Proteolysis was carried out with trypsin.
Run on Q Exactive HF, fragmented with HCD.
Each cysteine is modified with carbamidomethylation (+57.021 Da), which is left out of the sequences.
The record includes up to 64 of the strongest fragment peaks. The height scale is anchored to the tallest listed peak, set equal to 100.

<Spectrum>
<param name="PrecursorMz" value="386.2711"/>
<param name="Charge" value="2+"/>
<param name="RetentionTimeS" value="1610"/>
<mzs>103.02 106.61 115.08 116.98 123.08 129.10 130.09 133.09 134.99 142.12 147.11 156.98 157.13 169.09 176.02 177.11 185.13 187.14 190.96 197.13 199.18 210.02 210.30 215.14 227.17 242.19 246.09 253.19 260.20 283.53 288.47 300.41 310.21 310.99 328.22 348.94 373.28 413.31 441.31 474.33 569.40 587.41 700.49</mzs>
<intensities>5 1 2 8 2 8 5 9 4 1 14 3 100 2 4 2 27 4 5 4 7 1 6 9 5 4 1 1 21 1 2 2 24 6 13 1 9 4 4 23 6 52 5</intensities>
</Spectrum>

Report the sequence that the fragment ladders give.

Precursor: m/z 386.2711; charge: 2+; neutral mass: 770.528 Da.

From the C-terminus, the y series, with water plus one proton (19.018) as its origin:
y1 147.11: +128.09 = K
y2 260.20: +113.09 = L/I
y3 373.28: +113.08 = L/I
y4 474.33: +101.05 = T
y5 587.41: +113.08 = L/I
y6 700.49: +113.08 = L/I
Remaining mass between the last y ion and MH+: 71.04 = A

Peptide: ALLTLLK | calculated mass: 770.527 Da. Telling L from I takes more than these masses.

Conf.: confident, 99%
Peak identities:
a2: 157.13
y5: 587.41
b2: 185.13
internal LLT-H2O: 310.21
y4: 474.33
y2: 260.20
y1: 147.11
internal LLT: 328.22
y3: 373.28
internal LT: 215.14
y1-H2O: 129.10
internal LL-CO: 199.18
y5-H2O: 569.40
y6: 700.49
internal LL: 227.17
y1-NH3: 130.09
y2-H2O: 242.19
internal LT-H2O: 197.13
internal LLTL: 441.31
internal LT-CO: 187.14